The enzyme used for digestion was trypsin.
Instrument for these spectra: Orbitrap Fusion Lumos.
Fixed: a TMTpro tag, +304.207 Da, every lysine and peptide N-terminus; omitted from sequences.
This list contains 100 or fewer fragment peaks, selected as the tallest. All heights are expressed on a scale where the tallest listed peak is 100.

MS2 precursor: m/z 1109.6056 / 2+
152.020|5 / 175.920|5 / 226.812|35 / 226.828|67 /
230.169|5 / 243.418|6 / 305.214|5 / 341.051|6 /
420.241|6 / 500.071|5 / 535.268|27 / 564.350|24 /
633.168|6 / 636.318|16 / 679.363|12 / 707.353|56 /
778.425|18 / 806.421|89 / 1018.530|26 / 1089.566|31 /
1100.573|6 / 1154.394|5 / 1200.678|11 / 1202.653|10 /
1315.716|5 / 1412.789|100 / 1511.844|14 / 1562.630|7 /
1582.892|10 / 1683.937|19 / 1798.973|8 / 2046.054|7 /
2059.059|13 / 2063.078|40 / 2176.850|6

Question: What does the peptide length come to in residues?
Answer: The peptide has 17 residues.

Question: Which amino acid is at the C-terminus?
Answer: That is arginine (R).

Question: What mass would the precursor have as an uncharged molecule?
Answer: The value is 2217.197 Da, the product of (m/z − 1.00728) and 2.

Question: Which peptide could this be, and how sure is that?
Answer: DDTAVPLLAPNQDIYLR
Chance of being right: 0.99

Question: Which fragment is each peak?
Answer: y12 1412.789, b5 806.421, b4 707.353, y9 1089.566, b2 535.268, y8 1018.530, y4 564.350, y15 1683.937, a5 778.425, b3 636.318, y13 1511.844, b9 1200.678, y14 1582.892, y10 1202.653, y16 1798.973, b1 420.241, tag ion 305.214

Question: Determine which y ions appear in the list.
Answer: y4, y8, y9, y10, y12, y13, y14, y15 and y16.

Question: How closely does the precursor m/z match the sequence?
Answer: The theoretical m/z is 1109.6056, which gives an error of 0.0 ppm.